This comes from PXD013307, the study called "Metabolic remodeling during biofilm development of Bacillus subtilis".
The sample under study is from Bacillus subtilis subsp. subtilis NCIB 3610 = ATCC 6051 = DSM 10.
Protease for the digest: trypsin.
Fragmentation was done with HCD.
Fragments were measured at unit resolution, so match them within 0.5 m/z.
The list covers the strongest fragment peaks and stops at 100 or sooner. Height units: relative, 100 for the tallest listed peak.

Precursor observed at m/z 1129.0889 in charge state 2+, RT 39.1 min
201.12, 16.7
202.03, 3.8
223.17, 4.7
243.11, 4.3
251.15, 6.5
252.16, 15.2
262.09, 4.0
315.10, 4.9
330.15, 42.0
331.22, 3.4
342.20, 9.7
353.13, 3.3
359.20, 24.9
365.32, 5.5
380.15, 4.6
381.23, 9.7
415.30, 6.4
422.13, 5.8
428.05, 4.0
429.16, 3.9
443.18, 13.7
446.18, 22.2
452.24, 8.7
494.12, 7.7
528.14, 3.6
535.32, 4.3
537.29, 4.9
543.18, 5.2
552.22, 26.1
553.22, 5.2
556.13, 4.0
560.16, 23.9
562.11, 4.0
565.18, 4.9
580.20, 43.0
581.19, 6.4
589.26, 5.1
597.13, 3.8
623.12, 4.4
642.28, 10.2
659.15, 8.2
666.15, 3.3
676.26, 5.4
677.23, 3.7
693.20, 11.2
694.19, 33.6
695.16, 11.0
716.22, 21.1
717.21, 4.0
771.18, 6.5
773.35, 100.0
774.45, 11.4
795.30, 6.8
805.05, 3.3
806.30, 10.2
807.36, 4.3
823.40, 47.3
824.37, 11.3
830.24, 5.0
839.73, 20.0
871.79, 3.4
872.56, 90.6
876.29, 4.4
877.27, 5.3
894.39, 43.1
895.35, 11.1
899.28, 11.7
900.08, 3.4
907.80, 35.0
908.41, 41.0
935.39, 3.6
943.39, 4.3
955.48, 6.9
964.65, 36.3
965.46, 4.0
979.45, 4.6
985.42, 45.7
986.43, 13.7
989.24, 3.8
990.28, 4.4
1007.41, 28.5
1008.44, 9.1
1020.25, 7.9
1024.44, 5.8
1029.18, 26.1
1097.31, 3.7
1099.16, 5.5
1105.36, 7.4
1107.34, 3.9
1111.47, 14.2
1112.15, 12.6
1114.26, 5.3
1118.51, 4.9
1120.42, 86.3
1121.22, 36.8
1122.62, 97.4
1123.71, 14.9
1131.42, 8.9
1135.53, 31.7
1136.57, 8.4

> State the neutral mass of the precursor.
The expression (m/z − 1.00728) × 2 evaluates to 2256.163 Da.

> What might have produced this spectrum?
1. SIELHNEALQHIVGGVNSPSR 0.99

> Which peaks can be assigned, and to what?
mz,ion
262.09,y2 +SR
359.20,y3 +P
446.18,y4 +S
560.16,y5 +N
716.22,y7 +GV
773.35,y8 +G
872.56,y9 +V
985.42,y10 +I
1122.62,y11 +H
908.41,y17²⁺
964.65,y18²⁺ +L
1029.18,y19²⁺ +E
201.12,b2 +SI
330.15,b3 +E
443.18,b4 +L
580.20,b5 +H
694.19,b6 +N
823.40,b7 +E
894.39,b8 +A
1007.41,b9 +L
1135.53,b10 +Q
342.20,y3-NH3
543.18,y5-NH3
642.28,y6-NH3
676.26,b6-H2O
806.30,b7-NH3
876.29,b8-H2O
877.27,b8-NH3
1118.51,b10-NH3
415.30,a4
552.22,a5
795.30,a7
979.45,a9
1120.42,prec-H2O²⁺
581.19,b5 13C
695.16,b6 13C
717.21,y7 13C
774.45,y8 13C
807.36,b7-NH3 13C
824.37,b7 13C
895.35,b8 13C
986.43,y10 13C
1008.44,b9 13C
1123.71,y11 13C
1136.57,b10 13C